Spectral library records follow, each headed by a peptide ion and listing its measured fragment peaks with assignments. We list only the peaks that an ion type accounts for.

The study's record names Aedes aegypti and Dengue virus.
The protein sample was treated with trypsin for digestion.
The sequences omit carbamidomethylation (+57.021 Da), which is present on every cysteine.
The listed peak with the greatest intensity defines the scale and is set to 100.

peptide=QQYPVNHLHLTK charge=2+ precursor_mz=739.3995
110.071 [70.2%] <imm H>
129.102 [37.7%] <y1-H2O>
130.086 [17.4%] <y1-NH3>
136.075 [100.0%] <imm Y>
147.112 [35.0%] <y1>
239.113 [76.2%] <b2-H2O>
240.097 [67.0%] <b2-NH3>
248.160 [39.4%] <y2>
251.150 [32.3%] <internal-HL>
257.124 [64.0%] <b2>
311.170 [14.6%] <internal-PVN>
361.243 [28.1%] <y3>
402.176 [32.8%] <b3-H2O>
403.160 [25.1%] <b3-NH3>
420.186 [21.9%] <b3>
498.302 [43.6%] <y4>
529.808 [37.7%] <y9++>
550.771 [19.3%] <b9-NH3++>
561.312 [22.7%] <internal-PVNHL>
611.381 [14.2%] <y5>
698.371 [29.7%] <internal-PVNHLH>
730.391 [19.3%] <p-H2O++>
730.889 [29.9%] <p-NH3++>
748.447 [19.6%] <y6>
850.387 [15.6%] <b7-NH3>
862.486 [26.6%] <y7>
1041.588 [15.8%] <y9-NH3>
1058.608 [94.6%] <y9>
1100.531 [14.8%] <b9-NH3>
1221.672 [39.2%] <y10>
Match confidence: 99%

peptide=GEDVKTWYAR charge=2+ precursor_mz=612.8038
102.055 [5.8%] <imm E>
159.076 [20.0%] <a2>
175.118 [23.0%] <y1>
187.071 [33.5%] <b2>
228.170 [9.1%] <internal-VK>
246.155 [6.2%] <y2>
284.087 [6.1%] <b3-H2O>
288.133 [5.4%] <internal-TW>
302.097 [77.6%] <b3>
373.170 [14.6%] <a4>
392.191 [5.7%] <y3-NH3>
401.165 [6.2%] <b4>
409.218 [14.3%] <y3>
412.723 [14.6%] <y6++>
453.252 [3.8%] <y7-H2O++>
462.258 [6.1%] <y7++>
519.772 [6.4%] <y8++>
595.296 [34.8%] <y4>
630.308 [4.3%] <b6>
678.333 [7.8%] <y5-H2O>
696.344 [100.0%] <y5>
807.415 [4.5%] <y6-NH3>
824.438 [68.5%] <y6>
923.506 [12.7%] <y7>
1038.532 [15.3%] <y8>
Match confidence: 99%